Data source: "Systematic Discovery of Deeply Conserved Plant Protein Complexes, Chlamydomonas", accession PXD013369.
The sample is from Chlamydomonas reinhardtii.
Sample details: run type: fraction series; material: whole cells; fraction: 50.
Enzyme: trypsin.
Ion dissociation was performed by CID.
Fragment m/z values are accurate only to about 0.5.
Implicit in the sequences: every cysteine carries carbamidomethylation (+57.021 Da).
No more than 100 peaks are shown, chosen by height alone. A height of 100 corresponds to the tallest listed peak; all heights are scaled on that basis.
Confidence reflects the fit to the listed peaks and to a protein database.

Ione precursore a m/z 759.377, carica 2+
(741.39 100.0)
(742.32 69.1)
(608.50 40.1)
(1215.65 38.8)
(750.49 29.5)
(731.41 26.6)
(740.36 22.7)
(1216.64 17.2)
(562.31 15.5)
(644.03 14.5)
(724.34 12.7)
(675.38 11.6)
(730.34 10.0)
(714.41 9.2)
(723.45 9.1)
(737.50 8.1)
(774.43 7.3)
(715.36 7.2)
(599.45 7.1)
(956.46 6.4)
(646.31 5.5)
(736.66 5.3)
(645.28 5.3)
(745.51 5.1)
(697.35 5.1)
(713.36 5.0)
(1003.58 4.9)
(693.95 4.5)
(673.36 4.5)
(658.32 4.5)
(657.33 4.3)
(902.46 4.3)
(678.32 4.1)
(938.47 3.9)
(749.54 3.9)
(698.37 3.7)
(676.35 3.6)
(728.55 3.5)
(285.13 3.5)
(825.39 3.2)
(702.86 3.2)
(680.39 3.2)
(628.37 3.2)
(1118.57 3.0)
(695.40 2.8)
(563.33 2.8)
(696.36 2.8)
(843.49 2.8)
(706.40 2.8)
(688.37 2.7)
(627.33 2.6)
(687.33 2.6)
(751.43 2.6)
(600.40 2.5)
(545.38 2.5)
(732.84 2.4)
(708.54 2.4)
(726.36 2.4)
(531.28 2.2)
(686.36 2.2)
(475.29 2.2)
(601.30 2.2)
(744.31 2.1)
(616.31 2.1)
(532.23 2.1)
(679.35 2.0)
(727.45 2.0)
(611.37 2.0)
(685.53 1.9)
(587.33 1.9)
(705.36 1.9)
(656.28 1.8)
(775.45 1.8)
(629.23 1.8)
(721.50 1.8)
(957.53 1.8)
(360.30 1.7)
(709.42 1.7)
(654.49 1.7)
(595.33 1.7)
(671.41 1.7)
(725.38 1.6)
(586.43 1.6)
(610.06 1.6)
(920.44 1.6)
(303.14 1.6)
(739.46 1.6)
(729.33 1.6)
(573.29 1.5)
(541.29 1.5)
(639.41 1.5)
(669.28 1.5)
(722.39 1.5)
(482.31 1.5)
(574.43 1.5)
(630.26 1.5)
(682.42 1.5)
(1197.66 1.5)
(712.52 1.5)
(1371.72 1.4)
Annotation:
y4 475.29
y5 562.31
y6 675.38
y7 774.43
y8 902.46
y9 1003.58
y10 1118.57
y11 1215.65
y11++ 608.50
y12++ 644.03
y13++ 687.33
b7 616.31
b8 744.31
b9 843.49
b10 956.46
y6-H2O 657.33
y6-NH3 658.32
b4-H2O 285.13
b8-H2O 726.36
b9-H2O 825.39
b10-H2O 938.47
p-H2O++ 750.49
y5 isotope 563.33
y6 isotope 676.35
y7 isotope 775.45
b10 isotope 957.53
y11 isotope 1216.64
Match: SGSAPDTQVISDNVK - 0.99
Mods: none
Theoretical neutral mass: 1516.7369 Da
Cleavages seen: 10 of 14
Source protein: proteasome endopeptidase complex (CHLRE_12g531100v5, A8IVY4)
Residues: 63-77
Species: Chlamydomonas reinhardtii